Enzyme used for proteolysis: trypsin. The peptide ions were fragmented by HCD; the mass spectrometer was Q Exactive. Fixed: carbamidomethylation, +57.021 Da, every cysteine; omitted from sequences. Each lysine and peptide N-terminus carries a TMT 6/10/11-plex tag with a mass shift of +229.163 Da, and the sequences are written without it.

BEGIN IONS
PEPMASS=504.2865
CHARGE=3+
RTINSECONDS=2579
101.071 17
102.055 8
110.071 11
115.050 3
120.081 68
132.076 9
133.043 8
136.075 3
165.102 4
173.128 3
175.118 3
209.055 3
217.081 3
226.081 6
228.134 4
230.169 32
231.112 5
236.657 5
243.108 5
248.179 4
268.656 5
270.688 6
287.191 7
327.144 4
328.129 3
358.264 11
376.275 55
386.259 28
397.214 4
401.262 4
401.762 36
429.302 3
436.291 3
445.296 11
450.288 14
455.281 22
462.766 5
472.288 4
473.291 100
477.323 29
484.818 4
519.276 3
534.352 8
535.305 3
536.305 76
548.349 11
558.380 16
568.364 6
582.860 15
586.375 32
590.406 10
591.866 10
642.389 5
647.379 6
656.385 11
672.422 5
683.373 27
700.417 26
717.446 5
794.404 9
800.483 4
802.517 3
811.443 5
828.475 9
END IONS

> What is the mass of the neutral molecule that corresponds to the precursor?
The m/z less the proton mass (1.00728), all multiplied by 3, is 1509.838 Da.

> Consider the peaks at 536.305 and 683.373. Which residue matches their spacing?
Observed difference: 147.068. Matching residue: phenylalanine (F). Residue mass: 147.068.

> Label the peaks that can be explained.
376.275 y1+ +K, 536.305 y2+ +C, 268.656 y2++, 683.373 y3+ +F, 287.191 b1+ +G, 386.259 b2+ +V, 473.291 b3+ +S, 586.375 b4+ +I, 700.417 b5+ +N, 828.475 b6+ +Q, 519.276 y2-NH3+, 794.404 y4-NH3+, 455.281 b3-H2O+, 568.364 b4-H2O+, 358.264 a2+, 445.296 a3+, 558.380 a4+, 672.422 a5+, 800.483 a6+, 228.134 internal IN, 243.108 internal NQ, 101.071 Imm-Q, 120.081 Imm-F, 133.043 Imm-C(cam), 230.169 intact tag

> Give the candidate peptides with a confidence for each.
1. GVSINQFCK (confidence 99%)

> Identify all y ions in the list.
y1, y2 and y3.